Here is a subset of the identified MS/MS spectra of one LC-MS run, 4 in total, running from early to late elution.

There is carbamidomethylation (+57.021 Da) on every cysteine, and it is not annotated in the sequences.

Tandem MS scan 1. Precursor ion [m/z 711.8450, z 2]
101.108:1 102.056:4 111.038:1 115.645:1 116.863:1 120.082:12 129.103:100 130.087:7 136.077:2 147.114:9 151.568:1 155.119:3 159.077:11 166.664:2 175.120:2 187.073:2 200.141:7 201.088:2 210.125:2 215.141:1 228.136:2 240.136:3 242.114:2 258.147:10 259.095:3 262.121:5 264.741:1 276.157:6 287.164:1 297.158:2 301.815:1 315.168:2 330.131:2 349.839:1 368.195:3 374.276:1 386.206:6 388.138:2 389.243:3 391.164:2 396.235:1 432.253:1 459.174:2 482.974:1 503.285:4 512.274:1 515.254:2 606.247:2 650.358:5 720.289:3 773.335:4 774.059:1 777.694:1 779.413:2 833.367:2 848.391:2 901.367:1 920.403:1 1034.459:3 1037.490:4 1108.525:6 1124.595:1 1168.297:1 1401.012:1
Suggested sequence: DAKAEEEFNIEK (confidence 99%)
Theoretical neutral mass: 1421.6674 Da
Matched intensity: 76%
Peaks accounted for:
101.108	K immonium
102.056	E immonium
120.082	F immonium
129.103	y1-18
130.087	y1-17
147.114	y1
159.077	a2
187.073	b2
258.147	y2-18
276.157	y2
297.158	b3-18
315.168	b3
330.131	internal AEE
368.195	b4-18
386.206	b4
388.138	internal EEE
389.243	y3
391.164	internal EFN
459.174	internal AEEE
503.285	y4
515.254	b5
650.358	y5
773.335	b7
920.403	b8
1034.459	b9
1037.490	y8
1108.525	y9

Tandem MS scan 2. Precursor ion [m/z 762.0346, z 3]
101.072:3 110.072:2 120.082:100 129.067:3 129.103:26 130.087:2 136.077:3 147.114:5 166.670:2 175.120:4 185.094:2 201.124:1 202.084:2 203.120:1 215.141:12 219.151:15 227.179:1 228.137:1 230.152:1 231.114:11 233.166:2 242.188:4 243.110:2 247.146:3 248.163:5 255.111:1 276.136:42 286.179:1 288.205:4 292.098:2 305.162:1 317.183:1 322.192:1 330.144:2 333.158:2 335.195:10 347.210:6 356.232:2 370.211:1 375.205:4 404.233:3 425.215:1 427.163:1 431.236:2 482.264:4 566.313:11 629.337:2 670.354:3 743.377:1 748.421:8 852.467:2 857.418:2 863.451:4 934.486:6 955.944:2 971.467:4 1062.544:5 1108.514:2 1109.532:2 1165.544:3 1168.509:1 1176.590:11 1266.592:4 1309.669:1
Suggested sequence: GAFVGGSAGNSLTGHNNNFFSTK (confidence 99%)
Theoretical neutral mass: 2283.0669 Da
Matched intensity: 72%
Taxon: Homo sapiens
Peaks accounted for:
101.072	a2
110.072	H immonium
120.082	F immonium
129.067	b2
129.103	y1-18
130.087	y1-17
147.114	y1
201.124	internal SL
202.084	internal NS
215.141	internal LT
219.151	internal FV-28
230.152	y2-18
243.110	internal AGN
247.146	internal FV
248.163	y2
276.136	b3
317.183	y3-18
330.144	internal SAGN
335.195	y3
347.210	a4
375.205	b4
482.264	y4
629.337	y5
743.377	y6
857.418	y7
971.467	y8
1108.514	y9
1165.544	y10
1266.592	y11

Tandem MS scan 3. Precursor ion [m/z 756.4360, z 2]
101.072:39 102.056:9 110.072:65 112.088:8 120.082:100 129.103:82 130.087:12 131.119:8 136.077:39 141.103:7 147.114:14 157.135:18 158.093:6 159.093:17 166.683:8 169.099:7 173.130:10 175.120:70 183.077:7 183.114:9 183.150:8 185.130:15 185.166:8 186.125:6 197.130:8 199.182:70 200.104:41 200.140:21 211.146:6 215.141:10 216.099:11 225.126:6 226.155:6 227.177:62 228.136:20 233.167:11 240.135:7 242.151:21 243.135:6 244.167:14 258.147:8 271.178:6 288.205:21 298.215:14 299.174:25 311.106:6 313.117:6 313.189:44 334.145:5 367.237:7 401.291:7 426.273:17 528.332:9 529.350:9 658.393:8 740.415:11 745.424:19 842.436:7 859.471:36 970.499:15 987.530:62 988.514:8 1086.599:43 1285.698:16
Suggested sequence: LLAQVQNSEQLLR (confidence 99%)
Theoretical neutral mass: 1510.8467 Da
Matched intensity: 47%
Taxon: Homo sapiens
Peaks accounted for:
101.072	Q immonium
102.056	E immonium
112.088	R-17 immonium
158.093	y1-17
175.120	y1
199.182	a2
227.177	b2
271.178	y2-17
288.205	y2
298.215	b3
299.174	internal AQV
313.189	internal LAQ
401.291	y3
426.273	b4
529.350	y4
658.393	y5
745.424	y6
842.436	y7-17
859.471	y7
970.499	y8-17
987.530	y8
1086.599	y9
1285.698	y11

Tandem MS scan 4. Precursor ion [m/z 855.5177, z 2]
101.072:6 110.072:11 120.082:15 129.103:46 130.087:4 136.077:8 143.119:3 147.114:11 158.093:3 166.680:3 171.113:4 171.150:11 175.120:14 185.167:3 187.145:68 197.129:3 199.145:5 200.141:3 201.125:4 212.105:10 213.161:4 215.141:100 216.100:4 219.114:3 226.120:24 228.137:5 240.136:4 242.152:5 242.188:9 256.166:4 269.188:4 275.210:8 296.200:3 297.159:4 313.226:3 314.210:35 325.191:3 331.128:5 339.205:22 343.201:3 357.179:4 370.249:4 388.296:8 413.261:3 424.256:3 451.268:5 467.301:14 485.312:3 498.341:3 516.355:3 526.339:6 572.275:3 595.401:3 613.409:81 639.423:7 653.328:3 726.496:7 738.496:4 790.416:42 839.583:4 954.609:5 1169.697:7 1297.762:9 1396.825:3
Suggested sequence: TLVVGASQDIIPQLKK (confidence 99%)
Theoretical neutral mass: 1709.0087 Da
Matched intensity: 74%
Taxon: Homo sapiens
Peaks accounted for:
101.072	Q immonium
129.103	y1-18
130.087	y1-17
147.114	y1
171.150	internal VV-28
185.167	internal LV-28
187.145	a2
197.129	b2-18
199.145	internal VV
213.161	internal LV
215.141	b2
216.100	internal SQ
226.120	internal PQ
228.137	internal VGA
242.152	internal QL
242.188	internal LK
256.166	internal VVG
275.210	y2
296.200	b3-18
314.210	b3
331.128	internal SQD
339.205	internal IPQ
357.179	internal QDI
370.249	internal QLK
388.296	y3
467.301	internal PQLK
498.341	y4-18
516.355	y4
613.409	y5
726.496	y6
839.583	y7
954.609	y8
1169.697	y10
1297.762	y12
1396.825	y13

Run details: The analysed material came from Homo sapiens. Sample conditions: clinical group: histologically normal; time: adult; material: B cells; extract: basic reversed-phase peptide fractionation; method: basic reversed-phase fractionation, LTQ Orbitrap Velos; fraction: 11. Fragmentation | HCD.